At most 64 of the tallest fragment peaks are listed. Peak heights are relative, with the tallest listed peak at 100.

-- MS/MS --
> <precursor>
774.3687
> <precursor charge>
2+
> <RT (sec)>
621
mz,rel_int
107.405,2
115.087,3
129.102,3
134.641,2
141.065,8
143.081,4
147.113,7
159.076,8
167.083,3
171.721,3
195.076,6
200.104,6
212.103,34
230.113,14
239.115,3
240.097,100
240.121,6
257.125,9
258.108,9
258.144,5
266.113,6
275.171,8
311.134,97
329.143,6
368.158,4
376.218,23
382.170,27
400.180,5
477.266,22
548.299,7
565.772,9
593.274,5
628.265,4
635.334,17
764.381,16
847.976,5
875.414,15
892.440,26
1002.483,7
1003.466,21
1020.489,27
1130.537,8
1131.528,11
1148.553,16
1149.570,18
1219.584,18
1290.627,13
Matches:
1) E(+57.02)AAAQQQESATTQK - 0.45
2) (+57.02)-EAAAQQQESATTQK - 0.05
3) something else - 0.50
These differ only in where the modification sits.
Precursor neutral mass: 1546.723 Da
Fragment matches (first sequence): 240.097 b2-H2O, 311.134 b3-H2O, 1020.489 y9, 382.170 b4-H2O, 892.440 y8, 376.218 y3, 477.266 y4, 1003.466 y9-NH3, 1219.584 y11, 635.334 y6, 764.381 y7, 1148.553 y10, 875.414 y8-NH3, 230.113 a2, 1290.627 y12, 1131.528 y10-NH3, 257.125 internal QQ, 565.772 y10-H2O++, 258.108 b2, 275.171 y2, 159.076 a1, 1130.537 y10-H2O, 548.299 y5, 1002.483 y9-H2O, 147.113 y1, 329.143 b3, 200.104 internal AQ, 258.144 y2-NH3, 400.180 b4, 143.081 internal AA, 129.102 y1-H2O, 115.087 internal AA-CO

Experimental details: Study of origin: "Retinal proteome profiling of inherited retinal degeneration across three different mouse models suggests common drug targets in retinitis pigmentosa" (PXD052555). The sample material stems from Mus musculus. Conditions of this sample: material: retina; genotype: wild type; health: healthy; time: postnatal day 38; setting: dark rearing to postnatal day 28, then cyclic light rearing for 9 days; sex: female. Digested with trypsin. The measurements used Q Exactive as the mass spectrometer and HCD for fragmentation.